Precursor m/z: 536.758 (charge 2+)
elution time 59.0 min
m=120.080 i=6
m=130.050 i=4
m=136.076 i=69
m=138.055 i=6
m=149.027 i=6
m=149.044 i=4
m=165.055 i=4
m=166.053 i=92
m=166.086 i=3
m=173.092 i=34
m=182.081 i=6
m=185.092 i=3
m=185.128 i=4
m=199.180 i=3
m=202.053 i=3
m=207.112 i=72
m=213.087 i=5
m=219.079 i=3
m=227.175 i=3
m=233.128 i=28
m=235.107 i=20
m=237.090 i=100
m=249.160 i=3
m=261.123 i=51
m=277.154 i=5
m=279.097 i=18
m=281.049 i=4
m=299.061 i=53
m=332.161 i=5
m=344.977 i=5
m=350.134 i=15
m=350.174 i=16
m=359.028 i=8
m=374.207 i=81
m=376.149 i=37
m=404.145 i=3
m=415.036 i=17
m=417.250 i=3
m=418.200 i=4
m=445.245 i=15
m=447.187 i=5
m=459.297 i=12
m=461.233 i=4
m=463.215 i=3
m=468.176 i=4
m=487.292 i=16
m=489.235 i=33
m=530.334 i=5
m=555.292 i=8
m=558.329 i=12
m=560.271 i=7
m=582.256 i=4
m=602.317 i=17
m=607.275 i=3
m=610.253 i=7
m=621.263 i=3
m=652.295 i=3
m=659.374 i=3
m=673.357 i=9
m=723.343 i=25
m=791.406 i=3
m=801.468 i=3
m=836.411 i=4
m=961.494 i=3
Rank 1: AYDPYLIAM(ox) (confidence 99%)
PTMs: oxidation on M9
Chemical formula: C50H73N9O15S
Calculated monoisotopic mass: 1071.4947 Da
Intensity explained: 75%
Taxon: Homo sapiens
Residues whose order the peaks leave open: A1-Y2
Identified fragments:
136.076: imm(Y)
166.053: y1
173.092: y2-64
185.092: int(DP-28)
185.128: int(IA)
199.180: int(LI-28)
207.112: a2
213.087: int(DP)
219.079: y2-18
227.175: int(LI)
233.128: int(PY-28)
235.107: b2
237.090: y2
249.160: int(YL-28)
261.123: int(PY)
277.154: int(YL)
279.097: int(YD)
332.161: y3-18
350.134: b3
350.174: y3
374.207: int(PYL)
376.149: int(YDP)
445.245: y4-18
447.187: b4
487.292: int(PYLI)
489.235: int(DPYL)
558.329: int(PYLIA)
582.256: a5
610.253: b5
659.374: y6-64
836.411: b7

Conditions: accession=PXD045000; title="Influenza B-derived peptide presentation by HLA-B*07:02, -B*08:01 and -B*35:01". Sample origin: Homo sapiens. Experimental condition: strain: C1R.B*35:01; material: B-lymphoblastoid cells; genotype: transfected with HLA-B*35:01; treatment: uninfected; extract: HLA class I peptides immunopurified with W6/32 antibody; fraction: pool 8. The peptides were not produced by a protease digestion step. Instrument = Q Exactive.